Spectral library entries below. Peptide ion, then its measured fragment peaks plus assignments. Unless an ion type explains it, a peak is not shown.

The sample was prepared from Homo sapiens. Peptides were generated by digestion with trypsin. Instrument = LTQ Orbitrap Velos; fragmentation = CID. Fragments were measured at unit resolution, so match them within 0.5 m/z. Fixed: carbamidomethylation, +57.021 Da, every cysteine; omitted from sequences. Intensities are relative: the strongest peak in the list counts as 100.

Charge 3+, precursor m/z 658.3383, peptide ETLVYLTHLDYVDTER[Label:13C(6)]
766.0 (100%) y12(2+)
684.5 (28%) y11(2+)
627.7 (14%) y10(2+)
815.2 (12%) y13(2+)
577.3 (9%) y9(2+)
425.2 (9%) b4-H2O
526.2 (8%) y4
756.8 (7%) y12-H2O(2+)
625.2 (5%) y5
871.8 (5%) y14(2+)
588.2 (5%) b5-H2O
788.4 (4%) y6
903.3 (4%) y7
1016.4 (3%) y8
411.1 (3%) y3
1330.6 (2%) b11-H2O
781.8 (2%) b13(2+)
527.2 (2%) y4 iso1
1167.5 (2%) b10-H2O
904.4 (2%) y7 iso1
626.2 (2%) y5 iso1
1168.5 (1%) b10-H2O iso1
Reliability: secure

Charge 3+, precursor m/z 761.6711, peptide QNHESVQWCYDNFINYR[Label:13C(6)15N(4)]
722.4 (100%) y5
575.3 (85%) y4
1114.5 (78%) y8
951.4 (72%) y7
823.4 (68%) b7
836.5 (60%) y6
462.2 (56%) y3
911.7 (40%) b14(2+)
1115.4 (38%) y8 iso1
824.5 (33%) b7 iso1
1009.5 (32%) b8
805.4 (28%) b7-H2O
1010.4 (20%) b8 iso1
715.4 (20%) b11-H2O(2+)
723.5 (19%) y5 iso1
704.4 (19%) y5-H2O
1274.6 (19%) y9
Reliability: secure

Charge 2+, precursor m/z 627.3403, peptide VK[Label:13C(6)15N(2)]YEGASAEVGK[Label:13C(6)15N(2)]
1018.4 (100%) y10
855.4 (46%) y9
1019.5 (37%) y10 iso1
726.4 (34%) y8
585.4 (29%) b5
669.4 (14%) y7
399.3 (13%) b3
727.3 (13%) y8 iso1
856.5 (12%) y9 iso1
598.5 (12%) y6
Reliability: secure

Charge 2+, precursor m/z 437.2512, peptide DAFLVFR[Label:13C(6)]
540.2 (100%) y4
687.4 (50%) y5
334.2 (45%) b3
328.2 (36%) y2
344.2 (31%) y5(2+)
546.2 (20%) b5
541.3 (17%) y4 iso1
688.4 (17%) y5 iso1
187.0 (15%) b2
447.2 (12%) b4
159.1 (10%) a2
316.1 (8%) b3-H2O
181.1 (8%) y1
410.2 (6%) y3-NH3
547.3 (4%) b5 iso1
528.2 (4%) b5-H2O
409.1 (4%) y3-H2O
164.0 (3%) y1-NH3
448.2 (3%) b4 iso1
411.1 (2%) y3-NH3 iso1
Reliability: secure

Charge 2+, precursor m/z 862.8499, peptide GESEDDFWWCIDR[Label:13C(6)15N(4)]
759.4 (100%) y5
945.4 (60%) y6
573.2 (47%) y4
946.4 (23%) y6 iso1
760.4 (22%) y5 iso1
1092.4 (16%) y7
966.3 (15%) b8
762.2 (12%) b7-H2O
780.2 (12%) b7
1093.4 (11%) y7 iso1
967.3 (10%) b8 iso1
1207.4 (9%) y8
1152.3 (9%) b9
948.3 (9%) b8-H2O
1322.5 (9%) y9
574.2 (9%) y4 iso1
1323.5 (8%) y9 iso1
1134.3 (7%) b9-H2O
615.2 (7%) b6-H2O
1153.3 (7%) b9 iso1
763.3 (6%) b7-H2O iso1
413.3 (6%) y3
300.2 (4%) y2
1208.4 (4%) y8 iso1
633.2 (4%) b6
1425.4 (4%) b11
500.2 (3%) b5-H2O
1135.3 (3%) b9-H2O iso1
Reliability: secure

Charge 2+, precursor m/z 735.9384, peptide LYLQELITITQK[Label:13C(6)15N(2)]
598.3 (100%) y5
953.4 (56%) y8
954.4 (41%) y8 iso1
824.5 (37%) y7
599.3 (36%) y5 iso1
1081.5 (33%) y9
384.3 (32%) y3
711.5 (30%) y6
1194.7 (30%) y10
760.3 (29%) b6
825.6 (25%) y7 iso1
1082.6 (24%) y9 iso1
1195.6 (23%) y10 iso1
497.4 (22%) y4
249.2 (21%) a2
873.5 (20%) b7
580.3 (18%) y5-H2O
Reliability: secure